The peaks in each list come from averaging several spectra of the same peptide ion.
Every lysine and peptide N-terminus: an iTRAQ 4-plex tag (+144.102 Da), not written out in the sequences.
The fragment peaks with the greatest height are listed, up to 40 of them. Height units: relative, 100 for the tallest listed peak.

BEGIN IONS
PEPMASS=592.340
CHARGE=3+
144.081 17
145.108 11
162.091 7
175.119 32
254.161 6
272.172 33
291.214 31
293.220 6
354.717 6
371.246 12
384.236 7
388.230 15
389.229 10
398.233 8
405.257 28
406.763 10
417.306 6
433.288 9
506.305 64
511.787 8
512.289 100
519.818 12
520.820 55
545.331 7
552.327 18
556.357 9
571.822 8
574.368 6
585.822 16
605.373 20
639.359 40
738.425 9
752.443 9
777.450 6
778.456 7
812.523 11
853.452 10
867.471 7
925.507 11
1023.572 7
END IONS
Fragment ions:
291.214,y1 +K
405.257,y2 +N
506.305,y3 +T
605.373,y4 +V
752.443,y5 +F
867.471,y6 +D
417.306,b1 +K
354.717,b4²⁺ +YGA
398.233,b5²⁺ +S
1023.572,b7 +LD
512.289,b7²⁺
585.822,b8²⁺ +F
388.230,y2-NH3
777.450,b5-H2O
389.229,b5-H2O²⁺
145.108,intact tag
Ranked matches:
1) KYGASLDFVTNK (high, 99%)
Chemical formula: C73[13C]9H131N18[15N]3O22 | Backbone bonds with an ion: 9 of 11 | Residues whose order the peaks leave open: Y2-A4

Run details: The biological material was derived from Plasmodium falciparum. Fragmentation = HCD.